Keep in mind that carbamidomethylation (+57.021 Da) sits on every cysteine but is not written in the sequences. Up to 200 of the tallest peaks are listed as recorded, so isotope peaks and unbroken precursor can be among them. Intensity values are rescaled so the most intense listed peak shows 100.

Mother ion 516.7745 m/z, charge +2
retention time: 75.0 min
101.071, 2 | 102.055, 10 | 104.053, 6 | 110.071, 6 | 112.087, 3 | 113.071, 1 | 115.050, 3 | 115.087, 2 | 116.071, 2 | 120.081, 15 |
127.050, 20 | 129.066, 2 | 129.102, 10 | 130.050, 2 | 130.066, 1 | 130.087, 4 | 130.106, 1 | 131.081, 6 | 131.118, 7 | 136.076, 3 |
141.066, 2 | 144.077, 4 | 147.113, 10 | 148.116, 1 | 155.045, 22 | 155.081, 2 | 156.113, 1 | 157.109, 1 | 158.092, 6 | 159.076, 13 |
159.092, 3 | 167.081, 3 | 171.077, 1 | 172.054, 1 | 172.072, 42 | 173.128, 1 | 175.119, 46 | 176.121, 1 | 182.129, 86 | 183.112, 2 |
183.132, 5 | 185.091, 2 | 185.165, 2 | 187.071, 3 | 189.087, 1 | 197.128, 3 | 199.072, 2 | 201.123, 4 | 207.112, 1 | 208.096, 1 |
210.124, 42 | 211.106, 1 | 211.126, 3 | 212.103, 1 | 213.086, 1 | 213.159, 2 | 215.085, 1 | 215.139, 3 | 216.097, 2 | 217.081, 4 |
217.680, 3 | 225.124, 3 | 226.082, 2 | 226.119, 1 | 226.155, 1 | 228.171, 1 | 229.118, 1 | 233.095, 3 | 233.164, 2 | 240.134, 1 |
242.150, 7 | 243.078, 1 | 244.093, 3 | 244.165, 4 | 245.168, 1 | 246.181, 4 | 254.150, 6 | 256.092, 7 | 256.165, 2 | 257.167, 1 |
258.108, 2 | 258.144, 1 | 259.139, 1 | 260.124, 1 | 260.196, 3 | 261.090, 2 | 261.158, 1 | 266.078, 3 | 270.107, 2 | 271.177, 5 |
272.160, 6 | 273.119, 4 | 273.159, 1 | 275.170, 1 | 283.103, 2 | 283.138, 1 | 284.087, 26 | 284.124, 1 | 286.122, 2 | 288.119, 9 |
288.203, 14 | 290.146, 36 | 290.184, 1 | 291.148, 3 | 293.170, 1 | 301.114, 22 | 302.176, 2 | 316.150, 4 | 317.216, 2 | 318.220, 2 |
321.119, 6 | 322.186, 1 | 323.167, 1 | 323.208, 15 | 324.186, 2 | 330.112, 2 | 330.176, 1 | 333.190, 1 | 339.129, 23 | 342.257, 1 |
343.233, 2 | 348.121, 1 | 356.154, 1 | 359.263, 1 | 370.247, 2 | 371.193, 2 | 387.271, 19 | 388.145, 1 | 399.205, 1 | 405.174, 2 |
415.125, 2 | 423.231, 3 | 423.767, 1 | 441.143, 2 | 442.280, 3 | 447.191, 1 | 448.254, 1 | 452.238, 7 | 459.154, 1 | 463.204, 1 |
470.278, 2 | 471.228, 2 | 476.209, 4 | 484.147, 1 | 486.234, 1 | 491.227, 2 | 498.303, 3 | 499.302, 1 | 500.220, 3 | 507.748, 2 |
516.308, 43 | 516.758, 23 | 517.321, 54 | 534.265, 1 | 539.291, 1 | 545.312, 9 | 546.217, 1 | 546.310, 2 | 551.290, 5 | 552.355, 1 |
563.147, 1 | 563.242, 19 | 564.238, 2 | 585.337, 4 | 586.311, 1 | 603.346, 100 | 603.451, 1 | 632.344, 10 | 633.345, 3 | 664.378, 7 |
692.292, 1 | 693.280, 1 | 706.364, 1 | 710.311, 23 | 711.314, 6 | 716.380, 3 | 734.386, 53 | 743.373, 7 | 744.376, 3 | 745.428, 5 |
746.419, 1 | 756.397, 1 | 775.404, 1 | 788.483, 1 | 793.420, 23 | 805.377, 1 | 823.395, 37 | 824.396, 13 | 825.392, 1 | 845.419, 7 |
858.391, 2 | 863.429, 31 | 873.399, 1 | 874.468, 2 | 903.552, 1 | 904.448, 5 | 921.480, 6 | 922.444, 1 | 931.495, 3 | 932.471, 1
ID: TGEISPGMIK, 90%
Modified residues: none
Calculated monoisotopic mass: 1031.5321 Da
Mass error: +2.2 ppm
Share of listed intensity explained: 9%
Cleavages seen: 8 of 9
Protein: Triosephosphate isomerase (TPI1, P60174)
Species: Homo sapiens
Neutral mass: 1031.534 Da
Peptide ends: one end was not made by the enzyme
Fragment ions: imm(E) 102.06 | imm(M) 104.05 | y1-H2O 129.10 | y1-NH3 130.09 | a2 131.08 | b2-H2O 141.07 | y1 147.11 | y1 iso1 148.12 | b2 159.08 | a3 260.12 | y2 260.20 | b3-H2O 270.11 | y5++ 273.16 | b3 288.12 | y4 448.25 | y5 545.31 | y5 iso1 546.31 | y6 632.34 | y6 iso1 633.35 | y7 745.43 | y8 874.47 | y9 931.50

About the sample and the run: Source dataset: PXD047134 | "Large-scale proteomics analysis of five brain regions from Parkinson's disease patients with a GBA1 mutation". Biological source: Homo sapiens. Recorded for this sample: material: brain tissue; clinical group: control. The protein sample was treated with trypsin for digestion. Precursors were fragmented using HCD; instrument: Q Exactive HF.